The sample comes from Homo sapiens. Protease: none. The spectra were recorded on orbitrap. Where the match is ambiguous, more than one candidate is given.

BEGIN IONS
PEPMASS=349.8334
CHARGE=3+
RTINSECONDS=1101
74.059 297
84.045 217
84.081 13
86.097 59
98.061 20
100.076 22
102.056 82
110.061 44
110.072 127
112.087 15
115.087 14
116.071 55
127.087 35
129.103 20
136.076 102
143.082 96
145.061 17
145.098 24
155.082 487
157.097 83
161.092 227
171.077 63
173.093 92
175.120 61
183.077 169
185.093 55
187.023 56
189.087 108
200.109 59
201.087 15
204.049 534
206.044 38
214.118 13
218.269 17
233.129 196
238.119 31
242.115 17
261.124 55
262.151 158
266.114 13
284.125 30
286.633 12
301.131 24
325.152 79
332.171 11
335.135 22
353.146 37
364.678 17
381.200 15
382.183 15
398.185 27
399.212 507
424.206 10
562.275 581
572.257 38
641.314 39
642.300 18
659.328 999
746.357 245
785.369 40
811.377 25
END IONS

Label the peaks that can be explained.
175.120	y1 +R
262.151	y2 +S
399.212	y3 +H
200.109	y3 2+
562.275	y4 +Y
659.328	y5 +P
746.357	y6 +S
424.206	y7 2+ +T
201.087	b2 +EA
381.200	y3-H2O
382.183	y3-NH3
641.314	y5-H2O
642.300	y5-NH3
364.678	y6-H2O 2+
183.077	b2-H2O
284.125	b3-H2O
102.056	a1
173.093	a2
157.097	internal-SP-CO
161.092	internal-TS-CO
171.077	internal-TS-H2O
185.093	internal-SP
189.087	internal-TS
233.129	internal-PY-CO
261.124	internal-PY
301.131	internal-YH
398.185	internal-PYH
74.059	imm T
84.045	imm E-H2O
110.072	imm H
112.087	imm R-NH3
136.076	imm Y

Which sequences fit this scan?
EATSPYHSR, very high, 99%

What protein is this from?
Lysine-specific demethylase 7A (KDM7A, Q6ZMT4), residues 500 to 508.